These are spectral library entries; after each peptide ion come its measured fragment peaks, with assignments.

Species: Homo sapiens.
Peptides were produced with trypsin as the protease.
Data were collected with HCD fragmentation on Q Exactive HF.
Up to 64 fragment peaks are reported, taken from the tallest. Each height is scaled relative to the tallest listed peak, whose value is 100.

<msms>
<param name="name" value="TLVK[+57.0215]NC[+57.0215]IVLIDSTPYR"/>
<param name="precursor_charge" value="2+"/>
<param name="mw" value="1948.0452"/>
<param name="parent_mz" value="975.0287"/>
<Mz>141.102 159.092 169.097 175.119 186.124 187.144 209.055 215.139 226.082 226.119 266.077 268.166 283.103 283.139 285.192 300.166 314.207 336.166 337.149 354.177 354.214 382.171 399.235 418.209 435.236 536.284 573.281 579.303 596.264 596.344 613.367 623.315 672.351 701.377 711.296 738.342 756.376 771.420 773.399 774.393 795.472 797.482 818.431 839.399 851.429 867.966 873.450 886.484 940.438 964.510 985.556 1000.526 1053.528 1063.581 1098.632 1113.620 1154.574 1176.664 1215.675 1336.695 1433.695 1450.737 1635.858 1735.925</Mz>
<intensity>21 7 36 15 50 43 6 50 10 6 6 31 22 6 11 9 6 6 11 18 5 18 7 19 25 8 6 8 6 7 16 86 11 6 6 58 6 6 20 9 7 6 37 6 37 16 6 15 14 77 13 10 6 82 7 6 11 34 6 51 9 100 27 8</intensity>
<assignment>"" "" "" "y1" "" "a2" "" "b2" "" "" "" "" "" "" "int. VK[+57.0215]" "int. K[+57.0215]N" "b3" "" "" "" "" "" "int. VK[+57.0215]N" "y3-NH3" "y3" "y4" "int. K[+57.0215]NC[+57.0215]I" "" "" "b5-NH3" "b5" "y5" "" "" "" "y6" "b6-NH3" "" "b6" "" "" "" "y13^2" "" "y7" "y14^2" "" "b7" "" "y8" "b8" "" "" "y9" "b9" "" "" "y10" "" "y11" "" "y12" "y13" ""</assignment>
</msms>
Probability: 0.90